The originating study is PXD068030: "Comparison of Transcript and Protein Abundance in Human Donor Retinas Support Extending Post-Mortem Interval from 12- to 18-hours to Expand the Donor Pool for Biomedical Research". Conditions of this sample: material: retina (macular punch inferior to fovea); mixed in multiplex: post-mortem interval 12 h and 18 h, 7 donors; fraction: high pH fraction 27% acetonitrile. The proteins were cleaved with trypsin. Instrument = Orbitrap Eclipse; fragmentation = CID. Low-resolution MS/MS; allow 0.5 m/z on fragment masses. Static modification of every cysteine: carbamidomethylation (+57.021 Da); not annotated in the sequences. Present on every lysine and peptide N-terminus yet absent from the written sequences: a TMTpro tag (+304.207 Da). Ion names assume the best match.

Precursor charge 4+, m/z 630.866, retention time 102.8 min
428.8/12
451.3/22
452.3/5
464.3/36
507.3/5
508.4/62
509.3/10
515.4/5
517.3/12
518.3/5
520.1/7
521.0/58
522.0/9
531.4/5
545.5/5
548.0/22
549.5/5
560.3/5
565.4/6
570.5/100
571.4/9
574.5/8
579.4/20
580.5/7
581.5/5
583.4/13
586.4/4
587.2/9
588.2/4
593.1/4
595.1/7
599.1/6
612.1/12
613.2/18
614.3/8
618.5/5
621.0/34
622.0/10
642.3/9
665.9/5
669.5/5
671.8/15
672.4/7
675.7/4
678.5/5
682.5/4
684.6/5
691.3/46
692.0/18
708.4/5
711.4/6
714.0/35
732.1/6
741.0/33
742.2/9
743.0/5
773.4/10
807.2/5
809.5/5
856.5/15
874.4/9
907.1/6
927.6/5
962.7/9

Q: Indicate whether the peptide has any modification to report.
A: No, there is none to report.

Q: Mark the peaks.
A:
451.3  y1
452.3  y1 isotope
464.3  b6^2
508.4  y2
509.3  y2 isotope
517.3  b2
518.3  b2 isotope
521.0  b7^2
548.0  y8^2
570.5  b8^2
579.4  y3
580.5  y3 isotope
583.4  y9^2
586.4  a3
612.1  b9-H2O^2
621.0  b9^2
691.3  y11^2
708.4  y4
714.0  b11^2
741.0  y12^2
809.5  y5
856.5  b5 or b14^2
927.6  b6
962.7  b16-H2O^2

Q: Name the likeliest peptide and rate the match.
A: VLPLEALVTDAGEVTEAGK
How sure: 99%

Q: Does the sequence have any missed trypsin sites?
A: Missed cleavages: none.

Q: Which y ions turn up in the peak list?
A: y1, y2, y3, y4, y5, y8, y9, y11 and y12.

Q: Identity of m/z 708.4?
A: m/z 708.4 is y4: the last 4 residues (EAGK), charge 1+.

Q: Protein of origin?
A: Stalled ribosome sensor GCN1 (GCN1, Q92616), residues 617 to 635.